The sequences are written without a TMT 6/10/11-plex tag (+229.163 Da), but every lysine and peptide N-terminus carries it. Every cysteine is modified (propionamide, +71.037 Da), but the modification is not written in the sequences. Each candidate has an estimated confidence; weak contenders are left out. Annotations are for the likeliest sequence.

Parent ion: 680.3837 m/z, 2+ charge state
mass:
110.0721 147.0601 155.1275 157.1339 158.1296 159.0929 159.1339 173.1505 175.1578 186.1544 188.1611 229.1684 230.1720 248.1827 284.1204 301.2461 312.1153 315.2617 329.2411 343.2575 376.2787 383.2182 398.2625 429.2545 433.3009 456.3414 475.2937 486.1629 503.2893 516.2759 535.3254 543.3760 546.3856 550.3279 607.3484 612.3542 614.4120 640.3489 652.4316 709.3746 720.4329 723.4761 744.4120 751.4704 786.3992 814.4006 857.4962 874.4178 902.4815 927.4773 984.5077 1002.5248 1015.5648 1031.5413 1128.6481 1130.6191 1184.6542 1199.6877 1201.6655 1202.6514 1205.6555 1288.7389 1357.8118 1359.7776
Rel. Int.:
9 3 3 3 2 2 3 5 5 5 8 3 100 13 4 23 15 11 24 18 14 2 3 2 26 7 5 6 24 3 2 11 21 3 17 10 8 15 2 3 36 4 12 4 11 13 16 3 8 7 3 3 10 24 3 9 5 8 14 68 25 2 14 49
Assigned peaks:
* 110.0721 = immonium H
* 230.1720 = intact tag
* 301.2461 = a1
* 329.2411 = b1
* 376.2787 = y1
* 429.2545 = y5++
* 433.3009 = y2
* 475.2937 = a2
* 486.1629 = internal CHC
* 503.2893 = b2
* 516.2759 = y6++
* 546.3856 = y3
* 612.3542 = a3
* 640.3489 = b3
* 720.4329 = y4
* 786.3992 = a4
* 814.4006 = b4
* 857.4962 = y5
* 927.4773 = b5
* 984.5077 = b6
* 1031.5413 = y6
* 1359.7776 = precursor
Best hit: VCHCLGK [firm, 99%]
Mods: only the fixed ones
Elemental formula: C53[13C]8H104N14[15N]2O14S2
Monoisotopic mass: 1358.7568 Da
Error: -2.9 ppm
Matched intensity: 56%
Protein match: Myelin proteolipid protein (Plp1, P60202)
Location: 138-144
Measured neutral mass: 1358.753 Da

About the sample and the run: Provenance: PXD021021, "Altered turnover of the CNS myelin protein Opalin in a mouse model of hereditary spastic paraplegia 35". The sample was taken from Mus musculus. Sample conditions: material: brain myelin; mixed conditions: wild type and FA2H knockout at 6, 13 and 17 months. Protease: trypsin. Spectra from LTQ Orbitrap Velos. Where isotope peaks gave a fragment's charge, it was converted to its singly charged m/z.